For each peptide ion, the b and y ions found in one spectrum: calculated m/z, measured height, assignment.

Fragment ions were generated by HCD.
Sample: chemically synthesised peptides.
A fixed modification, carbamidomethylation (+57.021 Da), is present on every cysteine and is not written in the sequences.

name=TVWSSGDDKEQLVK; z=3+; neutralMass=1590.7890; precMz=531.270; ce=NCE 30
m/z (Th)   int        Annotation
147.113    10         y1
201.123    20         b2
246.181    6          y2
359.265    2          y3
430.248    5          y7^2
487.324    2          y4
516.272    4          y9^2
559.788    21         y10^2
603.304    39         y11^2
616.366    3          y5
696.344    100        y12^2
744.461    3          y6
745.878    3          y13^2
859.488    4          y7
974.515    2          y8
1031.537   5          y9
1118.569   11         y10
1205.601   9          y11

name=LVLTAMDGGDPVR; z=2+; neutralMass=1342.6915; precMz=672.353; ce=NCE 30
m/z (Th)   int        Annotation
175.119    9          y1
213.160    95         b2
326.244    14         b3
371.240    76         y3
423.692    3          y8^2
427.292    9          b4
486.267    3          y4
498.329    4          b5
509.735    4          y10^2
543.289    5          y5
566.277    5          y11^2
600.310    54         y6
715.337    60         y7
846.377    76         y8
917.415    84         y9
1018.462   100        y10
1131.546   82         y11
1230.615   3          y12

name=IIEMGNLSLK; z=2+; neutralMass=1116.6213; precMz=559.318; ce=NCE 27
m/z (Th)   int        Annotation
147.113    2          y1
227.175    33         b2
260.197    2          y2
347.229    5          y3
356.218    10         b3
460.313    2          y4
502.776    4          y9^2
574.356    1          y5
631.377    15         y6
762.418    26         y7
891.460    100        y8
1004.544   13         y9

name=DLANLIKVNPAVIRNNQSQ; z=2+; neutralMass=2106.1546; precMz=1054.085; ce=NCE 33
m/z (Th)   int        Annotation
147.076    8          y1
229.118    32         b2
234.108    3          y2
300.155    29         b3
414.198    74         b4
527.282    92         b5
640.366    18         b6
734.405    21         y13^2
746.354    12         y6
790.947    7          y14^2
847.489    3          y15^2
859.438    19         y7
867.530    33         b8
873.505    3          b16^2
904.510    3          y16^2
937.534    3          b17^2
940.029    5          y17^2
958.506    8          y8
981.573    17         b9
996.571    6          y18^2
1029.544   6          y9
1126.596   100        y10
1240.639   85         y11
1339.708   59         y12
1467.803   29         y13
1580.887   7          y14

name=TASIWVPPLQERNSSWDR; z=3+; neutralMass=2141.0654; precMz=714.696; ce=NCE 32
m/z (Th)   int        Annotation
173.092    8          b2
175.119    12         y1
260.124    10         b3
373.208    2          b4
559.287    2          b5
658.356    2          b6
694.339    5          y11^2
742.866    100        y12^2
792.400    39         y13^2
885.440    59         y14^2
941.982    6          y15^2
985.498    13         y16^2

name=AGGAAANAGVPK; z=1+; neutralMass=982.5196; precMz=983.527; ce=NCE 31
m/z (Th)   int        Annotation
147.113    5          y1
186.087    12         b3
244.166    100        y2
257.124    23         b4
328.162    56         b5
343.234    10         y3
399.199    49         b6
400.255    49         y4
471.293    44         y5
513.242    30         b7
584.279    48         b8
585.336    31         y6
641.300    88         b9
656.373    16         y7
740.369    88         b10

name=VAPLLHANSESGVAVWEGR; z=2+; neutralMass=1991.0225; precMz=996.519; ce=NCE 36
m/z (Th)   int        Annotation
175.119    24         y1
232.140    25         y2
268.166    35         b3
361.183    7          y3
381.250    10         b4
494.334    8          b5
547.262    25         y4
646.331    8          y5
717.368    11         y6
749.855    56         y14^2
806.397    7          y15^2
911.466    11         y17^2
960.490    30         y9
1089.532   13         y10
1176.564   38         y11
1290.607   80         y12
1361.644   100        y13
1498.703   62         y14
1611.787   10         y15

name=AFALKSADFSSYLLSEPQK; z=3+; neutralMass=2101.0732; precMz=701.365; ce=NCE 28
m/z (Th)   int        Annotation
147.113    4          y1
219.113    6          b2
290.150    3          b3
372.224    18         y3
403.234    1          b4
501.267    6          y4
519.766    1          b10^2
563.282    1          b11^2
588.299    24         y5
618.361    1          b6
644.814    2          b12^2
701.383    100        y6
804.425    6          b8
814.467    19         y7
942.491    3          y17^2
951.493    4          b9
977.530    6          y8
1038.526   2          b10
1064.562   4          y9
1125.557   9          b11
1288.621   10         b12
1401.705   1          b13

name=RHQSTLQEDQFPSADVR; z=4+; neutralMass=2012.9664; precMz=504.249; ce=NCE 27
m/z (Th)   int        Annotation
175.119    4          y1
274.187    28         y2
294.167    4          b2
305.656    2          b5^2
322.672    42         y6^2
327.502    2          b8^3
362.198    4          b6^2
365.844    2          b9^3
389.214    3          y3
396.206    3          y7^2
422.226    4          b3
426.228    21         b7^2
460.251    6          y4
490.749    24         b8^2
509.258    3          b4
547.283    19         y5
548.263    46         b9^2
610.306    6          b5
612.292    76         b10^2
644.336    100        y6
685.826    14         b11^2
723.390    11         b6
791.405    6          y7
851.448    9          b7
980.491    2          b8
1095.518   5          b9
1223.576   2          b10

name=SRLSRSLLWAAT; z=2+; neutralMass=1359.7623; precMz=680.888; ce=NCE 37
m/z (Th)   int        Annotation
120.066    25         y1
191.103    20         y2
244.140    16         b2
344.198    12         b6^2
357.224    4          b3
400.741    14         b7^2
444.257    5          b4
448.219    4          y4
457.283    36         b8^2
550.322    66         b9^2
585.841    100        b10^2
600.358    7          b5
621.359    50         b11^2
637.372    4          y11^2
800.474    5          b7
913.558    11         b8
1004.552   7          y9
1099.637   7          b9
1117.636   27         y10
1170.674   4          b10

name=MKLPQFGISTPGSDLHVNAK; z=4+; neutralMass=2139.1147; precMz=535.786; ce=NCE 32
m/z (Th)   int        Annotation
147.113    5          y1
218.150    3          y2
260.143    7          b2
284.664    2          y5^2
332.193    8          y3
341.206    5          y6^2
346.517    11         y10^3
373.227    8          b3
401.718    4          b7^2
431.261    9          y4
442.235    4          y8^2
458.260    2          b8^2
470.746    7          y9^2
519.272    100        y10^2
568.320    9          y5
569.796    10         y11^2
598.338    5          b5
613.312    5          y12^2
681.404    6          y6
698.365    2          y14^2
745.407    2          b6
796.431    3          y7
802.428    15         b7
883.463    5          y8
884.455    3          y17^2
915.512    4          b8
940.485    10         y9
1037.537   20         y10

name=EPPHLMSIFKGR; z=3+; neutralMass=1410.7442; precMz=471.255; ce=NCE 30
m/z (Th)   int        Annotation
175.119    8          y1
180.621    2          y3^2
227.103    4          b2
232.140    27         y2
254.156    26         y4^2
310.698    7          y5^2
354.214    13         y6^2
360.235    51         y3
419.734    14         y7^2
476.276    21         y8^2
507.304    100        y4
544.805    57         y9^2
593.332    71         y10^2
620.388    15         y5
641.858    4          y11^2
707.420    29         y6
838.460    26         y7
951.544    25         y8